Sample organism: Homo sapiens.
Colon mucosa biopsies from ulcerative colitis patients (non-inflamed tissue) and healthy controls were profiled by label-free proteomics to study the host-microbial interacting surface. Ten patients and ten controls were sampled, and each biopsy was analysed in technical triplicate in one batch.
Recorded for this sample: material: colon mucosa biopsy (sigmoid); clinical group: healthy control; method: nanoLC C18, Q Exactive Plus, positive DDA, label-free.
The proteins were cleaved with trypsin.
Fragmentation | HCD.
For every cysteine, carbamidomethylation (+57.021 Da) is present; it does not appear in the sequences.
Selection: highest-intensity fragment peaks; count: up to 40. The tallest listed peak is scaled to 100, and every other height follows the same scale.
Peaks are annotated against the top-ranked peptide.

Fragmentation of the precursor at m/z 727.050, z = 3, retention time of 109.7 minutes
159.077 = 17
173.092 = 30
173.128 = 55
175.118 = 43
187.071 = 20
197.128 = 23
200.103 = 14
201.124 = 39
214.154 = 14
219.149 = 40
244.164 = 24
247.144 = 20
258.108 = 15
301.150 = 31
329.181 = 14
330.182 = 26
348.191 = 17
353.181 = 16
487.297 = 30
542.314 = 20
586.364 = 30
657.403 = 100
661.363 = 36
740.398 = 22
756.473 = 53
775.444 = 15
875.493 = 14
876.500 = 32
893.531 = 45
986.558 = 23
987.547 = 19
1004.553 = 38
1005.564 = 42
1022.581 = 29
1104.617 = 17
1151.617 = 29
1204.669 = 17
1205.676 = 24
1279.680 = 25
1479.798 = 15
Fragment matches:
173.092,b2
173.128,internal SL-28
175.118,y1
200.103,internal AQ
201.124,internal SL
258.108,internal QE
301.150,b3
329.181,internal SLQ
487.297,y4
586.364,y5
657.403,y6
740.398,y13^2
756.473,y7
876.500,y8-17
893.531,y8
1004.553,y9-18
1005.564,y9-18 M+1
1022.581,y9
1151.617,y10
1279.680,y11
1479.798,y13
Best candidate: TAQLERSLQEEHVAVAQLR with an M+1 precursor (60%); or TAQLER[Deamidated]SLQEEHVAVAQLR (15%); or TAQLERSLQ[Deamidated]EEHVAVAQLR (10%); or TAQ[Deamidated]LERSLQEEHVAVAQLR (5%)
Source protein: Plectin (PLEC, Q15149)
Taxon: Homo sapiens
Precursor neutral mass: 2178.128 Da (M+1 peak)